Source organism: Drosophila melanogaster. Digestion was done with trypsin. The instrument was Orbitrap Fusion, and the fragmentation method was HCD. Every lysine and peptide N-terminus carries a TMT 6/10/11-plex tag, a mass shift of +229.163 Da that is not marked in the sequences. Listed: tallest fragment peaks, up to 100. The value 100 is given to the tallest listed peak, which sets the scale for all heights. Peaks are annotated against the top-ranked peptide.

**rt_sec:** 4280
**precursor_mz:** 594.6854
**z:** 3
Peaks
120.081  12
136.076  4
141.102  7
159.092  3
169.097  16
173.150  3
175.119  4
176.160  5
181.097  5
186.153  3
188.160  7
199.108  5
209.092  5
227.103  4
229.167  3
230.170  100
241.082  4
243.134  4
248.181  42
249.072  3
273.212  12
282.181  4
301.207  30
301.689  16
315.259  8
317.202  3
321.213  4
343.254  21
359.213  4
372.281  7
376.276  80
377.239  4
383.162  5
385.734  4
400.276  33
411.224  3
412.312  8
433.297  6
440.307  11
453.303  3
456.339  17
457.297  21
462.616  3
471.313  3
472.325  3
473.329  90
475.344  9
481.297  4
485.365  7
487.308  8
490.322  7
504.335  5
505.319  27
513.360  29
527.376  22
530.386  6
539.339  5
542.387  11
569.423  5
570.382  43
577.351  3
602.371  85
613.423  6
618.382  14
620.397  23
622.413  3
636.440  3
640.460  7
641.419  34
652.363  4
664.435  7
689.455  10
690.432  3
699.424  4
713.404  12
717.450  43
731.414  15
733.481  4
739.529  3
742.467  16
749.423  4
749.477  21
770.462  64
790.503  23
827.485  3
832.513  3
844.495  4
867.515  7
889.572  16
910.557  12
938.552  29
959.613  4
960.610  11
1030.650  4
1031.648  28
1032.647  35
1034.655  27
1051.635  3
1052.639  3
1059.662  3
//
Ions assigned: y1 = 376.276; y2 = 505.319; y3 = 602.371; y3++ = 301.689; y4 = 731.414; y5 = 844.495; b1 = 343.254; b2 = 400.276; b3 = 513.360; b4 = 641.419; b5 = 770.462; b6 = 867.515; b7 = 938.552; b8 = 1051.635; y2-H2O = 487.308; y4-H2O = 713.404; a1 = 315.259; a2 = 372.281; a3 = 485.365; a4 = 613.423; a5 = 742.467; a7 = 910.557; int(PAI) = 282.181; int(EPAI) = 411.224; tag ion = 230.170; b8 M+1 = 1052.639
ID: IGLQEPAIEPEK
Posterior probability: 99%
PTMs: only the fixed ones
Elemental formula: C75[13C]8H138N16[15N]2O24
Theoretical neutral mass: 1781.0340 Da
Precursor error: +0.2 ppm
Intensity explained: 44%
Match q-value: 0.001
Residues the ladder does not order: none